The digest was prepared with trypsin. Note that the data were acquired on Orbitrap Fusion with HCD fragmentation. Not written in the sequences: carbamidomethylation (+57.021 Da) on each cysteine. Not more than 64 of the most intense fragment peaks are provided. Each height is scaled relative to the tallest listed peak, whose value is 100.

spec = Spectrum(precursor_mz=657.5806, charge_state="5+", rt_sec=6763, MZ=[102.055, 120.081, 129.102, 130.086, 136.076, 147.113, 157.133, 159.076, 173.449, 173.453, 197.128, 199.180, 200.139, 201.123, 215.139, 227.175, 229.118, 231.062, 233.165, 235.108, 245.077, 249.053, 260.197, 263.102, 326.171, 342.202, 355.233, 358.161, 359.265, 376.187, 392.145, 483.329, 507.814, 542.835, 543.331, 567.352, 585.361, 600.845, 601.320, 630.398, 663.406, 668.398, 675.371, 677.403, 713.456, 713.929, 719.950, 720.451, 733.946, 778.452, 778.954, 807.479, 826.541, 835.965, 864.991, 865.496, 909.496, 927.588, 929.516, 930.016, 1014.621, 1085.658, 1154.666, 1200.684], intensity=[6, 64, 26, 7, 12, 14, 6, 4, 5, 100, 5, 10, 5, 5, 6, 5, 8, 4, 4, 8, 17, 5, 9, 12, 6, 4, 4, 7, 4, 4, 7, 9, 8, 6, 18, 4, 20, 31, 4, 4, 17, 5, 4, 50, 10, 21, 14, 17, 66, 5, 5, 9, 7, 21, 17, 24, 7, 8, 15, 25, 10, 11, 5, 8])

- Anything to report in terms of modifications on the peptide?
  Modifications to report: none.

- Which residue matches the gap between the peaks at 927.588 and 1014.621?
  Peak-to-peak difference 87.033; matches serine (S), residue mass 87.032.

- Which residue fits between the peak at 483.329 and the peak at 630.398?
  The residue matching the gap of 147.069 is phenylalanine (F), residue mass 147.068.

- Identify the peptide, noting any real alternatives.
  KALGLFANLRPTAIFDELLDASTLKPEVLK (confident, 99%)

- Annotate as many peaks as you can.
  102.055 imm. E, 120.081 imm. F, 129.102 y(1)-H2O, 130.086 y(1)-NH3, 147.113 y(1), 159.076 internal AS, 197.128 internal TL-H2O, 199.180 internal LL-CO, 200.139 b(2), 201.123 internal LD-CO, 215.139 internal TL, 227.175 internal LL, 229.118 internal LD, 233.165 b(5)-H2O^2+, 235.108 internal FD-CO, 245.077 internal DE, 260.197 y(2), 263.102 internal FD, 326.171 internal PEV, 342.202 internal LLD, 355.233 internal ALGL, 358.161 internal DEL, 359.265 y(3), 376.187 internal IFD, 392.145 internal FDE, 483.329 b(5), 507.814 y(9)^2+, 542.835 b(10)^2+, 543.331 y(10)^2+, 567.352 y(5)-H2O, 585.361 y(5), 600.845 y(11)^2+, 630.398 b(6), 668.398 b(13)-H2O^2+, 677.403 b(13)^2+, 713.456 y(6), 713.929 y(13)^2+, 733.946 b(14)^2+, 778.452 y(14)^2+, 778.954 y(14)^2+ iso1, 807.479 b(15)^2+, 826.541 y(7), 835.965 y(15)^2+, 864.991 b(16)^2+, 865.496 b(16)^2+ iso1, 909.496 y(16)^2+, 927.588 y(8), 929.516 b(17)^2+, 930.016 b(17)^2+ iso1, 1014.621 y(9), 1085.658 y(10), 1200.684 y(11)

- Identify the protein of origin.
  3-isopropylmalate dehydrogenase (leuB, A0AA86AN23, Sulfurospirillum multivorans), residues 99 to 128.